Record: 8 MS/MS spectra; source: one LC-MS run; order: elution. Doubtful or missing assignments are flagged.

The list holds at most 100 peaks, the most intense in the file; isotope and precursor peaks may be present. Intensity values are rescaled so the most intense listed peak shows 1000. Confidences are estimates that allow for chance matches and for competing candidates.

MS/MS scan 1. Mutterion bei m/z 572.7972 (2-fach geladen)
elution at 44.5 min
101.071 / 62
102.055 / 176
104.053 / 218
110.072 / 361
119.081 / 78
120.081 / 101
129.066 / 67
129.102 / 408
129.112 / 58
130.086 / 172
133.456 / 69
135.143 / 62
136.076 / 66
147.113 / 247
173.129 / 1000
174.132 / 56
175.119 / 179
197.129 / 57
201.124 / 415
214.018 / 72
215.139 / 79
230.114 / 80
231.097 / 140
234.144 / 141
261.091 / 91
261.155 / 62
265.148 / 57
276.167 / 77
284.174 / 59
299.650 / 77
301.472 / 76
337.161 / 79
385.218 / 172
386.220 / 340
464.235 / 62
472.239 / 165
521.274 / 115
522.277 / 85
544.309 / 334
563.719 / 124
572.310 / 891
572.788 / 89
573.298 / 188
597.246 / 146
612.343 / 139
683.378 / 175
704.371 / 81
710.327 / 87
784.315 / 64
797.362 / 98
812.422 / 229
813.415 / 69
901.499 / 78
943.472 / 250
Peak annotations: 101.071 imm Q, 102.055 imm E, 104.053 imm M, 110.072 imm H, 129.102 y1-18, 130.086 y1-17, 147.113 y1, 173.129 a2, 174.132 a2 13C, 201.124 b2, 234.144 y2, 261.091 int ME, 337.161 int AHQ, 472.239 y8^2, 612.343 y5, 683.378 y6, 797.362 b7, 812.422 y7, 943.472 y8
First choice: SLMEAHQLSK isolated at M+1
Reliability: 99%

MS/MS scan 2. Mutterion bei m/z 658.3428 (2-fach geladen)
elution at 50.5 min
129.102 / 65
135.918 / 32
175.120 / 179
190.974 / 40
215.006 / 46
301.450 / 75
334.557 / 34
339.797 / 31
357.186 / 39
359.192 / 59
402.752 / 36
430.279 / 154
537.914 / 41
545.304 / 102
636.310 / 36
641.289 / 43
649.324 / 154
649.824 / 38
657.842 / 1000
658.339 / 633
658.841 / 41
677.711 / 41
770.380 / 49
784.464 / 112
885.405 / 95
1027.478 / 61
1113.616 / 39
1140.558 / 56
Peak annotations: 175.120 y1, 357.186 b3, 430.279 y4, 545.304 y5, 649.324 prec-17^2, 649.824 prec-17^2 13C, 657.842 prec^2, 658.339 prec^2 13C, 658.841 prec^2 13C2, 770.380 b8, 885.405 b9, 1027.478 b11, 1140.558 b12
First choice: RAEGLGADDAALR isolated at M+1
Reliability: 90%

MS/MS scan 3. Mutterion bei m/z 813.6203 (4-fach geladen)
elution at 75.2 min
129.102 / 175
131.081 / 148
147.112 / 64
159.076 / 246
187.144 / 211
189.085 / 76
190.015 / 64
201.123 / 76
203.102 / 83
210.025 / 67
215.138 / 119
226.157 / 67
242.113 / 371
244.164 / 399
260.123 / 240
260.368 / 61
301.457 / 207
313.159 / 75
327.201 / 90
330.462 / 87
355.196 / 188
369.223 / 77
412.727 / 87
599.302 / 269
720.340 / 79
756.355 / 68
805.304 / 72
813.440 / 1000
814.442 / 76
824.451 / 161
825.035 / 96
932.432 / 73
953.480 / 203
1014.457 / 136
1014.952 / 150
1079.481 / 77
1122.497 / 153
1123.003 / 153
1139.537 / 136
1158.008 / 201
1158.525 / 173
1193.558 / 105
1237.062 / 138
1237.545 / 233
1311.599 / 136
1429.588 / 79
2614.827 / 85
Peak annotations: 129.102 y1-18, 131.081 a2, 147.112 y1, 159.076 b2, 187.144 int TL-28, 189.085 int ST, 201.123 int LS, 215.138 int TL, 242.113 b3-18, 244.164 y2, 260.123 b3, 355.196 b4-18, 412.727 y7^2, 599.302 y5, 720.340 y13^2, 824.451 y7, 825.035 y23^3, 953.480 y8, 1014.457 y18^2, 1014.952 y18^2 13C, 1122.497 y20^2, 1123.003 y20^2 13C, 1139.537 y10, 1158.008 y21^2, 1237.062 y23^2, 1237.545 y11-17, 1311.599 y12
First choice: SATLSSTESAASEMQEEAKGN(deam)GEEPKPEEPK isolated at M+2
Reliability: 90%

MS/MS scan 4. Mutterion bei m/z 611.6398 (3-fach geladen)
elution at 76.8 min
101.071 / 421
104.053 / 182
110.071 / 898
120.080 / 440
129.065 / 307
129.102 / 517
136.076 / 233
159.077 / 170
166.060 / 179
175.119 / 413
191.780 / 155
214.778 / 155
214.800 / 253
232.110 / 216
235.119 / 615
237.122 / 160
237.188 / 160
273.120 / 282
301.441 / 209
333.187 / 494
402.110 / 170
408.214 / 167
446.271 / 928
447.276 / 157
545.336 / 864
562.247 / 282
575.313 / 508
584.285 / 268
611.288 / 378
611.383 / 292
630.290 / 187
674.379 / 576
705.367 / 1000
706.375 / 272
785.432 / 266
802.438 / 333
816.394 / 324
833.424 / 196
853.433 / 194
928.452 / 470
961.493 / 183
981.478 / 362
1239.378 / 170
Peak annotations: 101.071 imm Q, 104.053 imm M, 110.071 imm H, 129.065 int GA, 159.077 int AS, 175.119 y1, 333.187 y3, 408.214 y7-18^2, 446.271 y4, 447.276 y4 13C, 545.336 y5, 584.285 b5, 705.367 y6, 706.375 y6 13C, 816.394 y7-17, 833.424 y7, 853.433 b8-18, 928.452 b9, 961.493 y9, 981.478 b10-18
First choice: MTTHLSSLGAQC(cam)VIASR isolated at M+1
Reliability: 99%

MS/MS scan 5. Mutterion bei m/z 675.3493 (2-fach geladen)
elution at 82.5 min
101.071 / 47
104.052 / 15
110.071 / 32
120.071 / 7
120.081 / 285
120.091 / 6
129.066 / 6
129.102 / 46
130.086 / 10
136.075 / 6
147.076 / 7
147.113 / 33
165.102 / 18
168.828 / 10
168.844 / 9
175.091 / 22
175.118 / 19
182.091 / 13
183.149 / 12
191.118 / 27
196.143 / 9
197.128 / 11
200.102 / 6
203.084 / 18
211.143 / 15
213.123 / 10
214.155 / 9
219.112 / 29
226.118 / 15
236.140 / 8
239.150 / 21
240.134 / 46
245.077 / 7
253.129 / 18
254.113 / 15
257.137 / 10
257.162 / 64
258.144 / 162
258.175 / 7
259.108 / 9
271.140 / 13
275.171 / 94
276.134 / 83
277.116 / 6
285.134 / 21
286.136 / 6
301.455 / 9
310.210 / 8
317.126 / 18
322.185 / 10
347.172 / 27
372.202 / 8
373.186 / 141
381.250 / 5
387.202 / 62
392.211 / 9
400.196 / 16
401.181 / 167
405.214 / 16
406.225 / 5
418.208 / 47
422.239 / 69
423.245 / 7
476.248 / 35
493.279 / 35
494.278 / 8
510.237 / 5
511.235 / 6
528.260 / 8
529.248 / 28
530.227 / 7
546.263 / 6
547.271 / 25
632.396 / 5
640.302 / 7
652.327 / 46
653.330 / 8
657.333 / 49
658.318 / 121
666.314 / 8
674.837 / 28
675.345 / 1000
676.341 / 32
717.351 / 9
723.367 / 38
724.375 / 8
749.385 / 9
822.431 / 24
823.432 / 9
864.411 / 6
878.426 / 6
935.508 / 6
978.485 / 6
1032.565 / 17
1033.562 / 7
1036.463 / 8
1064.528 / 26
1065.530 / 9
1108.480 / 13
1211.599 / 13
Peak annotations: 104.052 imm M, 129.102 y1-18, 130.086 y1-17, 136.075 imm Y, 147.113 y1, 175.091 a2, 203.084 b2, 317.126 b3, 392.211 y4, 510.237 b5-17, 511.235 b5-17 13C, 652.327 y6, 653.330 y6 13C, 723.367 y7, 724.375 y7 13C, 822.431 y8, 823.432 y8 13C, 935.508 y9, 1032.565 y10, 1033.562 y10 13C
First choice: MANPLVAPYSASK isolated at M+1
Reliability: 90%

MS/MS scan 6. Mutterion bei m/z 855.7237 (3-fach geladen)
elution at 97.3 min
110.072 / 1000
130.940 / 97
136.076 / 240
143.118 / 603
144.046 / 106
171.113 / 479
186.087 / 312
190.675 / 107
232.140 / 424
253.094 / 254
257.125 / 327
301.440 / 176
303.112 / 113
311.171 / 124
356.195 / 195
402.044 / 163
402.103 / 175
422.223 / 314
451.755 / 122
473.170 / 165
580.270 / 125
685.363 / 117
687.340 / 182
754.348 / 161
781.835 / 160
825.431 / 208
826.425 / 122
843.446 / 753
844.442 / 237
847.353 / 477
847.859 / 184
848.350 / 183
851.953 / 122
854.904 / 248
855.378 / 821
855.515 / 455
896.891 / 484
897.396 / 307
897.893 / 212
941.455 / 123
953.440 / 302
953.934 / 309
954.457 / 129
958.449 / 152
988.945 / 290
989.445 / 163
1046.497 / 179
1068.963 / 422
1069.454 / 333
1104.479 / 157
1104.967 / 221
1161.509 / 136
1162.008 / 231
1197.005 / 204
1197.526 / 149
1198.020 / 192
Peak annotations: 143.118 a2, 171.113 b2, 186.087 int AN, 232.140 y2, 257.125 int ANA, 303.112 int AC(cam)A, 356.195 b4, 754.348 b8-17, 781.835 y14^2, 847.353 y15^2, 847.859 y15^2 13C, 896.891 y16^2, 897.396 y16^2 13C, 897.893 y16^2 13C2, 953.440 y17^2, 953.934 y17^2 13C, 988.945 y18^2, 989.445 y18^2 13C, 1068.963 y19^2, 1104.479 y20^2, 1161.509 b11, 1197.005 y22^2
First choice: AVANAC(cam)ALVMC(cam)SPM(ox)EN(deam)GLPGRDGR isolated at M+2
Reliability: 45%

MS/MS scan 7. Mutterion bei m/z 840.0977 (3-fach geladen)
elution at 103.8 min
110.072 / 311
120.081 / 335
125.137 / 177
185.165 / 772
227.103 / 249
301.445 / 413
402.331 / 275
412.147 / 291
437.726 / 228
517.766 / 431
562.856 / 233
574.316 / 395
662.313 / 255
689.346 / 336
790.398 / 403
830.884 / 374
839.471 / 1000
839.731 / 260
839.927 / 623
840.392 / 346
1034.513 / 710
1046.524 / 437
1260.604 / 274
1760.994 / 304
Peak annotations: 110.072 imm H, 120.081 imm F, 185.165 a2, 227.103 int PE, 517.766 y9^2, 574.316 y5, 689.346 y6, 790.398 y7, 1034.513 y9, 1260.604 y11
First choice: VIPSQEHLSGPLPEPFTN(deam)GEIQK
Reliability: 60%

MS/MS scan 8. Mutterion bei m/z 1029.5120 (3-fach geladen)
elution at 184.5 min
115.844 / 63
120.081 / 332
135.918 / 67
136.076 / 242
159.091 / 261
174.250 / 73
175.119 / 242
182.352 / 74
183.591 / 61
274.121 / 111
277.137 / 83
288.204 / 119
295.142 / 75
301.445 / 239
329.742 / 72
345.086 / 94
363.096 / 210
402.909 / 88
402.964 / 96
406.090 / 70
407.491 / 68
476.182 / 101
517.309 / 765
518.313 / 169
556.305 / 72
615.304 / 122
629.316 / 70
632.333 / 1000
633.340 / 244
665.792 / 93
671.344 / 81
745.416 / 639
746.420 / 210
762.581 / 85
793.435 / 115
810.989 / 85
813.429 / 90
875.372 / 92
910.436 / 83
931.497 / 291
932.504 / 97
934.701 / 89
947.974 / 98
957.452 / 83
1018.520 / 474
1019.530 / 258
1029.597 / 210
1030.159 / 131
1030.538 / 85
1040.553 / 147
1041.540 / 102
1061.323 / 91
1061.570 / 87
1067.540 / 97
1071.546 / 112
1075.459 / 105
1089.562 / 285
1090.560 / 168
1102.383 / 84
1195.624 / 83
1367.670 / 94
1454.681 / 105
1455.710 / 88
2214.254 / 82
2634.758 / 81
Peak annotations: 120.081 imm F, 136.076 imm Y, 159.091 imm W, 175.119 y1, 274.121 int LC(cam), 288.204 y2, 345.086 int C(cam)SD-18, 363.096 int C(cam)SD, 476.182 int LC(cam)SD, 517.309 y5, 518.313 y5 13C, 615.304 y6-17, 629.316 b6, 632.333 y6, 633.340 y6 13C, 745.416 y7, 746.420 y7 13C, 813.429 b8, 910.436 b9-17, 931.497 y8, 932.504 y8 13C, 1018.520 y9, 1019.530 y9 13C, 1040.553 b10, 1071.546 y10-18, 1089.562 y10, 1090.560 y10 13C, 1195.624 b12-17, 1367.670 y12, 1454.681 y13
First choice: LGTVEELANLATFLC(cam)SDYASWIN(deam)GATIR
Reliability: 90%

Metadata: The sample under study is from Sus scrofa domesticus. Proteins were digested with trypsin. Instrument used: Q Exactive HF. Fragmentation used: HCD.